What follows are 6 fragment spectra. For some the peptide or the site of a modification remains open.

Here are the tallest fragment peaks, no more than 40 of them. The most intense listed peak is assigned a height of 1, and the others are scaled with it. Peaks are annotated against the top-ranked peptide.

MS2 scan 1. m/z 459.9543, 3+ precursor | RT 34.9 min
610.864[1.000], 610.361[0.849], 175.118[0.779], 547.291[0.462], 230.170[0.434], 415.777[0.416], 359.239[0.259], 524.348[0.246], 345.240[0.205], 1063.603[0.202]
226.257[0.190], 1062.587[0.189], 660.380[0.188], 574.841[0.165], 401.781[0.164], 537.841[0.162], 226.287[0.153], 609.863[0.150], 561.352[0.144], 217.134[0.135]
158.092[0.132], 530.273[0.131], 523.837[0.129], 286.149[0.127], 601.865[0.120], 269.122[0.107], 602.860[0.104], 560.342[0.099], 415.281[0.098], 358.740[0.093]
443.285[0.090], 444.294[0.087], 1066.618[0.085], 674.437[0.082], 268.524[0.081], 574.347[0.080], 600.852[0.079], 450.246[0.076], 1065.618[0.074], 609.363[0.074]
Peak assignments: no assignments
Potential peptides: unidentified
Measured neutral mass: 1376.841 Da

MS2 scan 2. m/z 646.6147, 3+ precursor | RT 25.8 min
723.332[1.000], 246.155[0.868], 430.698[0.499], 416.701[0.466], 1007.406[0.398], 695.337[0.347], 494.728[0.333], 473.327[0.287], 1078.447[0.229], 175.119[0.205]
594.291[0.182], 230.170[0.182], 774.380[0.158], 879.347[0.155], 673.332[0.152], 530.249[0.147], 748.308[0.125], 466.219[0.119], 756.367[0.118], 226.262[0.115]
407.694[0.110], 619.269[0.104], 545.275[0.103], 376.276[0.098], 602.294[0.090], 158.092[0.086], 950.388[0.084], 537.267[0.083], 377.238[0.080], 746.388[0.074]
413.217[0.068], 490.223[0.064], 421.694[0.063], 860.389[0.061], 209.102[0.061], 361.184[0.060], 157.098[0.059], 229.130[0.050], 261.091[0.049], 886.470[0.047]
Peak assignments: no assignments
Potential peptides: no reliable match
Measured neutral mass: 1936.822 Da

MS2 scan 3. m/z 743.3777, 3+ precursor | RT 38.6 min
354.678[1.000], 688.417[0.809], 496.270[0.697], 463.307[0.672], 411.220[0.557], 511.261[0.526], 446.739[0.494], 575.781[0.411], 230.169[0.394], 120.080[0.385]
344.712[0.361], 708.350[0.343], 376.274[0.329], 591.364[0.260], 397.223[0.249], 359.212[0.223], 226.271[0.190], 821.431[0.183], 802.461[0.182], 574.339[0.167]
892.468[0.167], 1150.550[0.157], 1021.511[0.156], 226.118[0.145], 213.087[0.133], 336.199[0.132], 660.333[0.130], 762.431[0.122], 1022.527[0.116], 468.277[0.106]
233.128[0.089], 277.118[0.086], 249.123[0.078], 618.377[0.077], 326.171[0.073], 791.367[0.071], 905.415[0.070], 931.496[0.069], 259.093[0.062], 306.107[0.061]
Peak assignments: cleaved tag (230.169), immonium F (120.080), y1 (376.274)
Potential peptides:
* (+229.16)-GDDGIFDDNFIEERK(+229.16) (25%)
Measured neutral mass: 2227.111 Da

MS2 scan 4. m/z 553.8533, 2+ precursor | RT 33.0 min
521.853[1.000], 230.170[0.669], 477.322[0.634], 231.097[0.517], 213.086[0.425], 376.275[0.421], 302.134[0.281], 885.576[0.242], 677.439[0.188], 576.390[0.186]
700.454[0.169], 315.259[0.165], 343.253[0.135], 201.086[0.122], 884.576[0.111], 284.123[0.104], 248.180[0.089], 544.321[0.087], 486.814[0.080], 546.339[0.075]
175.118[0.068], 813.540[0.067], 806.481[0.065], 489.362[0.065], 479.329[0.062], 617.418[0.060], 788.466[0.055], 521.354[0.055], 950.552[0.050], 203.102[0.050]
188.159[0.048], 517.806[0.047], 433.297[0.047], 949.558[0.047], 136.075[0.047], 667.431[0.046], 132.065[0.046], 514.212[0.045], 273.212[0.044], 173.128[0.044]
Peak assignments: no assignments
Potential peptides: none found
Measured neutral mass: 1105.692 Da

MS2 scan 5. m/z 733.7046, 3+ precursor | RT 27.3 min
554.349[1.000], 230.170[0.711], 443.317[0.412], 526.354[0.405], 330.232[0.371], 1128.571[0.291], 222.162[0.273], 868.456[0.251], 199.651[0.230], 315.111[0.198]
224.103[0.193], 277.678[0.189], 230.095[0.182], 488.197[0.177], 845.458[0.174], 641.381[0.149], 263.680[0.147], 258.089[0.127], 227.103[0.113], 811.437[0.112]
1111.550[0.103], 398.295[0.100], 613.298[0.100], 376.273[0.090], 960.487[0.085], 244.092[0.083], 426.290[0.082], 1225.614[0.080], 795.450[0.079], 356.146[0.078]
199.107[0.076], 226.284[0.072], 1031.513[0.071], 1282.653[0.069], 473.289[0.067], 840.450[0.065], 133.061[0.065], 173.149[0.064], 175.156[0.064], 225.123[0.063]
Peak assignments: no assignments
Potential peptides: unknown
Measured neutral mass: 2198.092 Da

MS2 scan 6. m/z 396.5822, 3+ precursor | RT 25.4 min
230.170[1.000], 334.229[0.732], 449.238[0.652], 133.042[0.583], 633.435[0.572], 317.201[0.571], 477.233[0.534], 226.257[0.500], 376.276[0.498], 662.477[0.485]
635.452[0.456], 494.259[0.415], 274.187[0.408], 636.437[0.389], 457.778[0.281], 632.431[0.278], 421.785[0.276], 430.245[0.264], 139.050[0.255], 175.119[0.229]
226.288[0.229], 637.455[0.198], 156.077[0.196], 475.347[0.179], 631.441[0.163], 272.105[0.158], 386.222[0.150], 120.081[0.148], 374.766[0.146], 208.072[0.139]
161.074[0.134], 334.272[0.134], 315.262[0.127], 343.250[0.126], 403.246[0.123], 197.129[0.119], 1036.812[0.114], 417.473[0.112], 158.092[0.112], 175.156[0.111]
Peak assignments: no assignments
Potential peptides: unassigned
Measured neutral mass: 1186.725 Da

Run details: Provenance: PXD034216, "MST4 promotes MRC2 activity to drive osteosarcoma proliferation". Organism: Homo sapiens. Sample details: strain: SaOS-2; material: osteosarcoma cells; tmt mix: MST4 overexpression and empty vector control, three replicates each. The proteins underwent trypsin digestion. How were the spectra acquired? On Orbitrap Fusion, using HCD.